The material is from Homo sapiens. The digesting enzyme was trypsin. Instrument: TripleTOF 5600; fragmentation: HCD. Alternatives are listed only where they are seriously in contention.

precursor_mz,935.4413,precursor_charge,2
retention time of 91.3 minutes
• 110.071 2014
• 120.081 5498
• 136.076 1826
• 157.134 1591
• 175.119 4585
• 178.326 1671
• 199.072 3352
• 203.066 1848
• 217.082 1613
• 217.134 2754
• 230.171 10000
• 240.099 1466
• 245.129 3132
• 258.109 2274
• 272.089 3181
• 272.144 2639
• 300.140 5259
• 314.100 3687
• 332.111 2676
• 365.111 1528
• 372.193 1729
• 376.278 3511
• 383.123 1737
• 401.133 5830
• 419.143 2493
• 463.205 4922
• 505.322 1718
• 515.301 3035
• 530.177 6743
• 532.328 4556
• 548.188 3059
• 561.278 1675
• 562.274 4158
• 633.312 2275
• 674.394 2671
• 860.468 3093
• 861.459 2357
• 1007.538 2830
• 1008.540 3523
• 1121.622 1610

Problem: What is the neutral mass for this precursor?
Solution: It comes to 1868.868 Da, via (m/z − 1.00728) × 2.

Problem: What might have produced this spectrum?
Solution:
  (+42.01)-SSDSEMAIFGEAAPFLR: 99%

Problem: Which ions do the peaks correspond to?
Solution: y1 (175.12), y4 (532.33), y8 (860.47), y9 (1007.54), b2 (217.08), b3 (332.11), b4 (419.14), b5 (548.19), y4-NH3 (515.30), b2-H2O (199.07), b3-H2O (314.10), b4-H2O (401.13), b5-H2O (530.18), internal SD (203.07), internal PF-CO (217.13), internal GEA-H2O (240.10), internal PF (245.13), internal GEA (258.11), imm. F (120.08), y9 13C (1008.54)

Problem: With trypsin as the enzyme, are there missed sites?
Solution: It has none.

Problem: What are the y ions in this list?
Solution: y1, y4, y8 and y9.

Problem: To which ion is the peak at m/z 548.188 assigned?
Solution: The signal at m/z 548.188 is annotated b5: the first 5 residues (SSDSE), charge 1+.